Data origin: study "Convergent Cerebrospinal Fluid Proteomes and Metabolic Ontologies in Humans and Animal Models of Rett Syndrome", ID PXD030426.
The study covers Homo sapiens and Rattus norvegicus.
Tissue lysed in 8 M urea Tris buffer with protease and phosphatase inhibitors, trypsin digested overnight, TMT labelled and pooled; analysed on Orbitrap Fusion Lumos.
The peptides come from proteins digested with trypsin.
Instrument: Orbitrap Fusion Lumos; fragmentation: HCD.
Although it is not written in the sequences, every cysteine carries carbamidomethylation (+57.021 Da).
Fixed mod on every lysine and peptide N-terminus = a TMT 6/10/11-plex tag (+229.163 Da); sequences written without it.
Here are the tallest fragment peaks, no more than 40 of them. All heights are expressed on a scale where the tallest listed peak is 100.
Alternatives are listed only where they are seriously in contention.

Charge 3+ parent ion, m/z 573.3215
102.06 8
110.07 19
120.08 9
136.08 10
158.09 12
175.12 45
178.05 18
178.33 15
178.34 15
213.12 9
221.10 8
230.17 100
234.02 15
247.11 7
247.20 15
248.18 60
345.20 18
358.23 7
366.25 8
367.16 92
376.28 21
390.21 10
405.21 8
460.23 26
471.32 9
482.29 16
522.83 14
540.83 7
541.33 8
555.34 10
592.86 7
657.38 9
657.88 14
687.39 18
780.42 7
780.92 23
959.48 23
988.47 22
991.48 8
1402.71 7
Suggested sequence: DGKPIASGETER (90%)
Mods: only the fixed ones
Chemical formula: C67[13C]8H126N18[15N]2O25
Intensity explained: 36%
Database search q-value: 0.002
From protein: Hemicentin-1 (HMCN1, Q96RW7)
Location: 3283-3294
Protein's organism: Homo sapiens
Measured neutral mass: 1716.943 Da
Residues the ladder does not order: G2-K3, P4-G8, T10-E11
Annotation:
E immonium: 102.06
y1-17: 158.09
y1: 175.12
intact tag: 230.17
b1: 345.20
y3: 405.21
b7-18^2+: 555.34
b8^2+: 592.86
b9^2+: 657.38
b9^2+ 13C: 657.88
y11^2+: 687.39
y9: 959.48